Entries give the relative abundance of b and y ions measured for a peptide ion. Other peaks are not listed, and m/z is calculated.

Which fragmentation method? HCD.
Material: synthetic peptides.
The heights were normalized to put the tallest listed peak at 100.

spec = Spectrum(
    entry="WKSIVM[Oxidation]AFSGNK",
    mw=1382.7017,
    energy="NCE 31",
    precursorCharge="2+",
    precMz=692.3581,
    Mz=[1069.535, 315.182, 599.318, 147.113, 869.419, 405.209, 982.503, 623.315, 402.214, 770.350, 552.278, 1237.603, 318.177, 261.156, 1197.630, 1123.560, 1066.539, 614.366],
    int=[100, 39, 31, 30, 29, 25, 19, 19, 17, 16, 14, 11, 7, 6, 5, 4, 3, 3],
    label=["y10", "b2", "y11++", "y1", "y8", "y4", "y9", "y6", "b3", "y7", "y5", "b11", "y3", "y2", "y11", "b10", "b9", "b5"]
)

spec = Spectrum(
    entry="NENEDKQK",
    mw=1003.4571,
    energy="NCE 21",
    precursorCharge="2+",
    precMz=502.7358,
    Mz=[761.379, 244.093, 147.113, 403.266, 602.205, 445.714, 381.193, 518.293, 858.359, 730.300, 647.336, 487.178, 275.171, 358.136],
    int=[100, 76, 57, 53, 43, 36, 30, 22, 17, 17, 17, 13, 10, 8],
    label=["y6", "b2", "y1", "y3", "b5", "y7++", "y6++", "y4", "b7", "b6", "y5", "b4", "y2", "b3"]
)

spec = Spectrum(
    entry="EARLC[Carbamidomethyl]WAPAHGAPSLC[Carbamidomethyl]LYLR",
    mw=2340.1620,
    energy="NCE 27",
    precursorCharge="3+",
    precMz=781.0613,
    Mz=[660.817, 1021.550, 625.298, 1149.609, 596.788, 1055.509, 643.837, 887.419, 727.882, 1092.587, 752.859, 511.279, 763.401, 1027.490, 175.119, 444.213, 709.343, 856.440, 1320.627, 889.417, 408.695, 630.303, 924.497, 492.740, 1286.667, 816.382, 945.959],
    int=[100, 84, 54, 41, 33, 32, 26, 22, 22, 14, 12, 9, 8, 7, 7, 5, 4, 4, 4, 4, 3, 3, 3, 3, 3, 3, 2],
    label=["b12++", "y8", "b11++", "y10", "b10++", "b9", "y11++", "b7", "y13++", "y9", "b14++", "y8++", "y14++", "b18++", "y1", "b7++", "b13++", "y15++", "b12", "b16++", "b6++", "b5", "y7", "b8++", "y11", "b6", "b17++"]
)

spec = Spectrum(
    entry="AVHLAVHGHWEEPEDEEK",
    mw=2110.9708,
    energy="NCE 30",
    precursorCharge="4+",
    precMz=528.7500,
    Mz=[373.664, 746.320, 456.227, 520.225, 619.315, 683.836, 647.962, 413.212, 461.754, 602.276, 147.113, 171.113, 276.155, 308.172, 649.268, 488.577, 875.363, 554.794, 405.198, 421.256, 370.198, 492.293],
    int=[100, 85, 63, 59, 53, 48, 45, 42, 30, 30, 26, 19, 17, 16, 15, 14, 13, 13, 11, 10, 7, 7],
    label=["y6++", "y6", "b12+++", "y4", "b11++", "b12++", "y16+++", "b11+++", "b9++", "y15+++", "y1", "b2", "y2", "b3", "y5", "b13+++", "y7", "b10++", "y3", "b4", "b10+++", "b5"]
)

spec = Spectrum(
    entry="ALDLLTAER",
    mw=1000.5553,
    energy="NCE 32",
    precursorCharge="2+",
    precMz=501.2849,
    Mz=[817.441, 589.330, 476.246, 300.155, 702.414, 185.128, 175.119, 375.199, 413.239, 304.162, 930.525, 526.324, 295.169, 351.711, 627.371],
    int=[100, 63, 60, 56, 37, 33, 12, 11, 9, 3, 2, 1, 1, 1, 1],
    label=["y7", "y5", "y4", "b3", "y6", "b2", "y1", "y3", "b4", "y2", "y8", "b5", "y5++", "y6++", "b6"]
)

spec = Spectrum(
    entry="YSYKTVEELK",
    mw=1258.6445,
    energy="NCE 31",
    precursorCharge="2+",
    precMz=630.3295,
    Mz=[718.398, 846.493, 260.197, 548.798, 147.113, 1009.556, 505.282, 251.103, 1000.462, 1096.589, 617.350, 423.750, 518.282, 389.239, 871.420, 643.309, 1113.546, 542.261, 742.377, 414.166, 500.735, 436.213],
    int=[100, 58, 56, 54, 45, 38, 33, 29, 23, 21, 21, 15, 15, 11, 11, 9, 9, 6, 5, 3, 2, 1],
    label=["y6", "y7", "y2", "y9++", "y1", "y8", "y8++", "b2", "b8", "y9", "y5", "y7++", "y4", "y3", "b7", "b5", "b9", "b4", "b6", "b3", "b8++", "b7++"]
)

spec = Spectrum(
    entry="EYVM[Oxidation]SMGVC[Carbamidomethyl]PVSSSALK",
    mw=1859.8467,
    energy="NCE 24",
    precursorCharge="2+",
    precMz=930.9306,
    Mz=[1104.572, 948.482, 788.451, 1322.644, 1235.612, 784.878, 592.330, 735.344, 293.113, 1469.680, 1047.550, 392.182, 913.379, 539.217, 626.249, 505.298, 757.290, 418.266, 814.311, 1073.410, 147.113, 260.197, 331.234, 1568.748, 1269.531, 661.826, 866.409, 618.310],
    int=[100, 77, 49, 49, 29, 23, 20, 18, 17, 15, 12, 10, 9, 9, 9, 7, 7, 5, 5, 5, 4, 4, 4, 3, 2, 2, 2, 2],
    label=["y11", "y9", "y8", "y13", "y12", "y15++", "y6", "y14++", "b2", "y14", "y10", "b3", "b8", "b4", "b5", "y5", "b6", "y4", "b7", "b9", "y1", "y2", "y3", "y15", "b11", "y13++", "y16++", "y12++"]
)

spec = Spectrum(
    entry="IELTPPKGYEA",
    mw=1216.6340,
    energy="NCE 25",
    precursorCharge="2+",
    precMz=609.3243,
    Mz=[761.383, 243.134, 975.515, 862.430, 457.266, 356.218, 381.195, 1104.557, 664.330, 999.551, 564.800, 1128.594, 219.098, 431.719, 488.261, 500.279, 554.318, 552.782],
    int=[100, 56, 38, 33, 23, 18, 12, 5, 5, 5, 3, 3, 2, 2, 1, 1, 1, 1],
    label=["y7", "b2", "y9", "y8", "b4", "b3", "y7++", "y10", "y6", "b9", "b10++", "b10", "y2", "y8++", "y9++", "b9++", "b5", "y10++"]
)

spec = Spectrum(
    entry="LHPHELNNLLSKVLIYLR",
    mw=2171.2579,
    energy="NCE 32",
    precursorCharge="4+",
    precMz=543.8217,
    Mz=[251.150, 677.434, 564.350, 776.503, 478.241, 451.266, 641.379, 552.861, 991.630, 534.783, 307.656, 723.446, 844.509, 175.119, 609.028, 955.474, 421.219, 666.424, 614.305, 496.319, 1104.714, 288.203, 485.262, 779.988, 904.598, 452.803, 1068.558, 748.423, 243.134, 243.135, 634.841, 841.432, 913.038, 364.198, 727.389, 1181.643, 804.965, 687.065, 698.888, 499.284, 339.221, 1217.798],
    int=[100, 93, 73, 57, 55, 53, 49, 33, 27, 24, 20, 18, 17, 16, 16, 15, 15, 13, 13, 12, 11, 11, 11, 10, 10, 8, 7, 7, 7, 7, 6, 6, 5, 5, 4, 4, 4, 2, 2, 2, 2, 1],
    label=["b2", "y5", "y4", "y6", "b8++", "y3", "y16+++", "y9++", "y8", "b9++", "b5++", "y12++", "y14++", "y1", "y15+++", "b8", "b7++", "y11++", "b5", "y8++", "y9", "y2", "b4", "y13++", "y7", "y7++", "b9", "b13++", "b6+++", "b4++", "b11++", "b7", "y15++", "b6++", "b6", "b10", "b14++", "y17+++", "b12++", "b13+++", "y5++", "y10"]
)